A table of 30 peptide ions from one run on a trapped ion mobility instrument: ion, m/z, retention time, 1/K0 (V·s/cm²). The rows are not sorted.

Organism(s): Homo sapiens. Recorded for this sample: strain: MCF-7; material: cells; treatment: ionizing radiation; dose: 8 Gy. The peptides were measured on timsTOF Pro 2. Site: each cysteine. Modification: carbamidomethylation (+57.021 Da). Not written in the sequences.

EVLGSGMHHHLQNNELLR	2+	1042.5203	17.4	1.200
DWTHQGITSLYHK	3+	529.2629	28.9	0.828
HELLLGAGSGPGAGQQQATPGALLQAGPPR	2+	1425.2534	50.0	1.358
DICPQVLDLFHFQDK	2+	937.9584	76.1	1.174
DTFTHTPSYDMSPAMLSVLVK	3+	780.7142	73.0	0.937
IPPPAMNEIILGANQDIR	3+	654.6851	62.3	0.948
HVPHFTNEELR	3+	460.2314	10.0	0.811
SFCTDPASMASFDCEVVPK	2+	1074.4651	57.6	1.200
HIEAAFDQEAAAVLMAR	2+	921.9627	56.1	1.164
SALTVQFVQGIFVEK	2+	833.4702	75.5	1.094
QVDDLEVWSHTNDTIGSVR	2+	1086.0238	46.2	1.238
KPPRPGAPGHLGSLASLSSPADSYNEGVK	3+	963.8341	29.0	1.037
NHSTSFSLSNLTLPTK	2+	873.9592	45.5	1.113
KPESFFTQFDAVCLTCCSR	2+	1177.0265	58.8	1.263
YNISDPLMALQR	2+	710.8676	58.8	1.000
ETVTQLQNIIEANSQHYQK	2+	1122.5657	44.9	1.333
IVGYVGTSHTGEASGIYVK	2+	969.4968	25.9	1.215
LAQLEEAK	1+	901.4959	8.1	1.087
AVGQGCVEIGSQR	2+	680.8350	11.9	0.980
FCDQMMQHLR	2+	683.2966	22.0	0.997
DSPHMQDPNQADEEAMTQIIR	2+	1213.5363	43.8	1.295
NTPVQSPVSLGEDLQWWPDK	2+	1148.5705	75.6	1.246
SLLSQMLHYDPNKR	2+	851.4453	43.9	1.123
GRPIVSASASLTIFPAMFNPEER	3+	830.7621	73.1	0.953
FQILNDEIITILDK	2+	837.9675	81.2	1.107
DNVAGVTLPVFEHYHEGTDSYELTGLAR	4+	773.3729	65.5	0.990
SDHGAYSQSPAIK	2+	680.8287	6.2	0.958
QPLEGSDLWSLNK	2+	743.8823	46.8	1.019
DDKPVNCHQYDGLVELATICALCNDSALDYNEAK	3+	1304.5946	74.3	1.142
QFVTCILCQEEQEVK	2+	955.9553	53.9	1.152